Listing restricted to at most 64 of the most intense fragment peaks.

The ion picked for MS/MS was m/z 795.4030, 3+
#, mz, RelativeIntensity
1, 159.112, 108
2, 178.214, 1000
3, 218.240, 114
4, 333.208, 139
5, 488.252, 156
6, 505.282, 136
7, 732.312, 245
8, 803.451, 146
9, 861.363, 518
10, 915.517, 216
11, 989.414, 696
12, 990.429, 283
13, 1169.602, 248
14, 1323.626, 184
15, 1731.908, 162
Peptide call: SVLK[+114.0429]AIEQADLLQEEDESPR
Confidence: fairly confident
Not ruled out: nothing close
Elemental formula: C100H166N28O39
Precursor mass error: +0.2 ppm
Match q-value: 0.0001
Protein's organism: Homo sapiens
Measured neutral mass: 2383.187 Da
Peak labels: 159.11 is a2; 488.25 is y4; 732.31 is y6; 861.36 is y7; 989.41 is y8; 1169.60 is b10

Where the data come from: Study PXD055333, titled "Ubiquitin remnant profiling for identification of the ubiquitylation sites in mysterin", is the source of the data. The sample was obtained from Homo sapiens. Conditions of this sample: strain: HEK293T; material: cells; genotype: mysterin RZ finger mutant (H4509A) overexpression; extract: K-ε-GG ubiquitin remnant peptide enrichment. The proteins underwent trypsin digestion. Spectra were acquired by HCD fragmentation; the instrument was Orbitrap Fusion Lumos.